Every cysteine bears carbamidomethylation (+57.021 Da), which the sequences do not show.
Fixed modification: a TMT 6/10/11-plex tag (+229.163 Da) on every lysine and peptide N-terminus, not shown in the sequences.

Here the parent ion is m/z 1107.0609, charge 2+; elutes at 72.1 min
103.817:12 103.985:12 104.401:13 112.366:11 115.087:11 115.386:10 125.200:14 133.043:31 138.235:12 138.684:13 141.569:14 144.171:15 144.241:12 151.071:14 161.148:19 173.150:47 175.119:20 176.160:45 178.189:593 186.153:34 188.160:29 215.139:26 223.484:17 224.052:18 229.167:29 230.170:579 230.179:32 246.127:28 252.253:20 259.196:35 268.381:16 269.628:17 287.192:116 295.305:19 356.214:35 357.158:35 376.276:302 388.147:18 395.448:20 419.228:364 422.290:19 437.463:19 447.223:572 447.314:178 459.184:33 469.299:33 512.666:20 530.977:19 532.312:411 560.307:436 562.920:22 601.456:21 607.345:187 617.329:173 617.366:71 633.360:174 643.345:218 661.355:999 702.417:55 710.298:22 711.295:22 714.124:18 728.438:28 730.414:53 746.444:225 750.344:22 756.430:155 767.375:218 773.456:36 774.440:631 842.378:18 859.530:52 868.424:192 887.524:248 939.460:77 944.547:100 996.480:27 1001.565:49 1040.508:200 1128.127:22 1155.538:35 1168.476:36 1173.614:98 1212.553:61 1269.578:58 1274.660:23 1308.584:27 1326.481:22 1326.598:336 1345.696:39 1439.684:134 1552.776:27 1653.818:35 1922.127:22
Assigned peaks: {"661.355": "b4+", "774.440": "b5+", "230.170": "whole tag", "447.223": "b2+", "560.307": "b3+", "532.312": "a3+", "419.228": "a2+", "1326.598": "y11+", "376.276": "y1+", "887.524": "b6+", "746.444": "a5+", "643.345": "b4-H2O+", "767.375": "y4+", "1040.508": "y7+", "868.424": "y5+", "607.345": "y3+", "447.314": "y2+", "633.360": "a4+", "756.430": "b5-H2O+", "1439.684": "y12+", "287.192": "b1+", "944.547": "b7+", "1173.614": "b10+", "939.460": "y6+", "1212.553": "y9+", "1269.578": "y10+", "859.530": "a6+", "1001.565": "b8+", "1345.696": "b12+", "1653.818": "y14+", "259.196": "a1+", "1155.538": "y8+", "133.043": "C(cam) immonium", "1308.584": "y11-H2O+", "1552.776": "y13+", "215.139": "IT internal", "1274.660": "b11+", "750.344": "y4-NH3+"}
Proposed sequence: GCITIIGGGDTATCCAK (confidence 0.99)
Mods: only the fixed ones | Calculated mass: 2212.1056 Da | Error: +0.7 ppm | Bond coverage: 16 of 16 | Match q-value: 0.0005 | Protein: Phosphoglycerate kinase 1 (PGK1, P00558) | Residues: 366-382 | Residues whose order the peaks leave open: none

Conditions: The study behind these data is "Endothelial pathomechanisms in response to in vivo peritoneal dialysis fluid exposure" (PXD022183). Species: Homo sapiens. Proteins were subjected to digestion with trypsin. Spectra from Q Exactive, fragmentation method HCD.